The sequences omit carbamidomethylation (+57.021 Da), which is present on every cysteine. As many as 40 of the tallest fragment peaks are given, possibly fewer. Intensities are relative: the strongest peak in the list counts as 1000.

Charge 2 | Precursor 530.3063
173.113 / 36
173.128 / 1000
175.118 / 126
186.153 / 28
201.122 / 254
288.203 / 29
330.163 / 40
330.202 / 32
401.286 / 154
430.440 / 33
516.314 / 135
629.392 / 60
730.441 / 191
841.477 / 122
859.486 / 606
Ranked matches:
1. TVETIDLLR, 99%
Modified residues: none; Calculated monoisotopic mass: 1058.5972 Da; Precursor mass error: +0.8 ppm; Matched intensity: 95%; Backbone bonds with an ion: 7 of 8; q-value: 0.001; Stretches of unproven order: T1-V2
Fragment assignments: a_2 = 173.128 | y_1 = 175.118 | b_2 = 201.122 | y_2 = 288.203 | b_3 = 330.163 | y_3 = 401.286 | y_4 = 516.314 | y_5 = 629.392 | y_6 = 730.441 | y_7-H2O = 841.477 | y_7 = 859.486

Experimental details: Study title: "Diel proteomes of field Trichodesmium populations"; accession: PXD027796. Proteins were digested with trypsin. MS instrument: Q Exactive HF.